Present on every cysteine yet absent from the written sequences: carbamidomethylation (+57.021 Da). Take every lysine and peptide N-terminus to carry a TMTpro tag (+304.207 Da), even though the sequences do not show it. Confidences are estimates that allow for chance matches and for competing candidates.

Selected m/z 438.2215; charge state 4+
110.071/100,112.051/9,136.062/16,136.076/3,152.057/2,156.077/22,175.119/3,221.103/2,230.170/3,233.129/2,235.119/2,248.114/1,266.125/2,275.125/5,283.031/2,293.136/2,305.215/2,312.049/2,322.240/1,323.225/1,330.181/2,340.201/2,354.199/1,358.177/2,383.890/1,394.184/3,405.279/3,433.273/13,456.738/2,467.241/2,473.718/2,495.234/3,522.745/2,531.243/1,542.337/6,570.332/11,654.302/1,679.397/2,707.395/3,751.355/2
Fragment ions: y1 +H 156.077 | y2 +H 293.136 | y7^2+ 473.718 | y9^3+ +HP 394.184 | b1 +Q 433.273 | b2 +H 570.332 | b3 +H 707.395 | b3^2+ 354.199 | y2-18 275.125 | y4-18 531.243 | a1 405.279 | a2 542.337 | a3 679.397 | int HP 235.119 | int HQ 266.125 | int PPY 358.177 | int HPPY 495.234 | int PYHQQ 654.302 | int PPYHQQ 751.355 | Imm-H 110.071 | Imm-Y 136.076 | whole tag 305.215
Putative IDs:
  QHHPPYHQQHH (confident)
Modifications: only the fixed ones
Calculated monoisotopic mass: 1748.8569 Da
Precursor mass error: +0.0 ppm
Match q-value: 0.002
Peptide ends: one end was not made by the enzyme
Stretches of unproven order: P5-Q9

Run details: The biological material was derived from Homo sapiens. Digestion enzyme: trypsin. Instrument = Orbitrap Exploris 480; fragmentation = HCD.